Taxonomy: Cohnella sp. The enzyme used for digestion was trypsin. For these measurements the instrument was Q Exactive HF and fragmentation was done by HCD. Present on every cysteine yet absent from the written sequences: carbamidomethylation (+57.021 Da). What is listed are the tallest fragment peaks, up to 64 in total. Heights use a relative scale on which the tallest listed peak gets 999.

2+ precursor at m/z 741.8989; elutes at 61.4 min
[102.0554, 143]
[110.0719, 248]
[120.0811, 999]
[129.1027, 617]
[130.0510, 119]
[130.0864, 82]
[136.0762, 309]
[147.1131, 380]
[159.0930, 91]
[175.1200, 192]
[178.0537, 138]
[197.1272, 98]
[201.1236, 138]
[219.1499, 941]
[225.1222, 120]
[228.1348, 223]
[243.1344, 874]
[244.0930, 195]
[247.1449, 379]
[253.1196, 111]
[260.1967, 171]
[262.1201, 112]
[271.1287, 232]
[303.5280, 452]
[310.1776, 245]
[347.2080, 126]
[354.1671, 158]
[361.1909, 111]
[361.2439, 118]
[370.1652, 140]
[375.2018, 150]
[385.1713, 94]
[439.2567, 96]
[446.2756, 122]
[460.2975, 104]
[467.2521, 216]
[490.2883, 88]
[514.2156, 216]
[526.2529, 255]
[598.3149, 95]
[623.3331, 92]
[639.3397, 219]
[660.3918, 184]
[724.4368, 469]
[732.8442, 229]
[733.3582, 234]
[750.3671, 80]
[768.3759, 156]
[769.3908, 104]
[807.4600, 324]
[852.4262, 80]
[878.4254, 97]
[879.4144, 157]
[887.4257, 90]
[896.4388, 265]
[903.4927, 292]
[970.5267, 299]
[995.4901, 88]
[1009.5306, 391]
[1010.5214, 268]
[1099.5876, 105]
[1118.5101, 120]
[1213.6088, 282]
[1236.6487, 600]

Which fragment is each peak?
147.11: y(1) +K; 310.18: y(2) +Y; 526.25: y(4) +TD; 639.34: y(5) +I; 768.38: y(6) +E; 896.44: y(7) +Q; 1009.53: y(8) +L; 1236.65: y(11) +GGL; 247.14: b(2) +VF; 361.19: b(4) +GG; 129.10: y(1)-H2O; 130.09: y(1)-NH3; 750.37: y(6)-H2O; 878.43: y(7)-H2O; 879.41: y(7)-NH3; 219.15: a(2); 228.13: internal GGL; 262.12: internal FGG; 375.20: internal FGGL; 102.06: imm. E; 120.08: imm. F; 136.08: imm. Y

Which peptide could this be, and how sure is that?
VFGGLLQEITDYK (0.99)

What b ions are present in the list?
b2 and b4.

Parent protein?
Uncharacterized protein (KB449_32270, A0ABT6TSE8, Cohnella hashimotonis), residues 116 to 128.

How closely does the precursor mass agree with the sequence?
By calculation the m/z is 741.8956, which means an error of +4.5 ppm.

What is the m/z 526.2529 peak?
Ion: y(4). m/z: 526.2529. Corresponds to the last 4 residues (TDYK), charge 1+.